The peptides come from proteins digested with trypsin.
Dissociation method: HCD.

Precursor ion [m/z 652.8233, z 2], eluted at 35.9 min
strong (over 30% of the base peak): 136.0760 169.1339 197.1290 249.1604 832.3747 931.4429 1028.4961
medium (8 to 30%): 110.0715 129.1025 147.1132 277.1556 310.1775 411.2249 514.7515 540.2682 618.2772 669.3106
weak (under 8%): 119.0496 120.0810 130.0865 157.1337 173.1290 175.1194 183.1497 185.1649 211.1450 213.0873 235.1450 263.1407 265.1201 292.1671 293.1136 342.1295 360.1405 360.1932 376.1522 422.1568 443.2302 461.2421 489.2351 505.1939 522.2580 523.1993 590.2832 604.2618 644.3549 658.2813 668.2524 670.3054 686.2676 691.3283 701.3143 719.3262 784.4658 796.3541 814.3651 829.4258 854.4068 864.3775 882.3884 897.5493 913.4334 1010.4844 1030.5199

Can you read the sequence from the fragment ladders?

Charge 2+ and m/z 652.8233 put the neutral mass of the precursor at 1303.632 Da.

Take water plus a proton (19.018) as the start and read the y series from the C-terminus:
y1 147.1132: +128.0954 = K
y2 310.1775: +163.0643 = Y
y3 411.2249: +101.0474 = T
y4 540.2682: +129.0433 = E
y5 669.3106: +129.0424 = E
y6 832.3747: +163.0641 = Y
y7 931.4429: +99.0682 = V
y8 1028.4961: +97.0532 = P
MH+ exceeds the last y ion by 276.14, corresponding to possibly L/I + Y (order not shown)

Putting the steps together: {276.14}PVYEETYK. This is not a full sequence.

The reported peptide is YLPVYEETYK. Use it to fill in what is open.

Gap 276.14 -> YL (276.147)
Peptide mass: 1303.634 Da (calculated).

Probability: 99%
What each peak is:
129.1025: y1-H2O
130.0865: y1-NH3
136.0760: immonium Y
147.1132: y1
169.1339: internal-PV-CO
183.1497: internal-LP-CO
197.1290: internal-PV
211.1450: internal-LP
235.1450: internal-VY-CO
249.1604: a2
263.1407: internal-VY
265.1201: internal-TY
277.1556: b2
292.1671: y2-H2O
293.1136: internal-YE
310.1775: y2
342.1295: internal-EET-H2O
360.1405: internal-EET
360.1932: internal-PVY
411.2249: y3
422.1568: internal-YEE
489.2351: internal-PVYE
514.7515: y8 2+
522.2580: y4-H2O
540.2682: y4
618.2772: internal-PVYEE
669.3106: y5
719.3262: internal-PVYEET
814.3651: y6-H2O
832.3747: y6
913.4334: y7-H2O
931.4429: y7
1010.4844: y8-H2O
1028.4961: y8